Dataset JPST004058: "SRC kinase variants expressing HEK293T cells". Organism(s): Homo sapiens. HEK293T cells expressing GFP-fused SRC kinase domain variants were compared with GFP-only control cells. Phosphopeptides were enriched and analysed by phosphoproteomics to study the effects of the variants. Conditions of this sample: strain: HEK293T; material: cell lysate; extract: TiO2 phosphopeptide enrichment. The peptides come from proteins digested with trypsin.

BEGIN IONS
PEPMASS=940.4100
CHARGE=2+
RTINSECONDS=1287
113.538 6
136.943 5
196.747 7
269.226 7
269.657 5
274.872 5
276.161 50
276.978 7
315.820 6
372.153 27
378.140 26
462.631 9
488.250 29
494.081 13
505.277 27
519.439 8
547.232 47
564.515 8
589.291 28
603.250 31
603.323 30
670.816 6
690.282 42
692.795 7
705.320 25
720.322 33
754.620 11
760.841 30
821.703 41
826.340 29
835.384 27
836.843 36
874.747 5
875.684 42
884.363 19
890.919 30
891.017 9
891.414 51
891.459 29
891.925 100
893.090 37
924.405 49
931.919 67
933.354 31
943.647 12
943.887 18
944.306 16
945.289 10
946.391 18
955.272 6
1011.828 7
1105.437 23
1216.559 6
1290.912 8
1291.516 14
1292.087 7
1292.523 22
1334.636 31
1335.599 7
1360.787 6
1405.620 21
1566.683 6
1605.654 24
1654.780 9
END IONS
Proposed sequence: PLS[+79.9663]PAGSSQEAADTPDTR
Est. probability: 50%
Next best: another sequence or form 50%
Observed mass: 1878.805 Da
Assignments:
276.161 y2
378.140 b3
488.250 y4
505.277 b6-H3PO4
589.291 y5
603.250 b6
690.282 b7
826.340 y16-H2O^2+
891.414 precursor-H3PO4^2+
1105.437 b11
1291.516 b13
1292.523 b13 isotope
1405.620 y14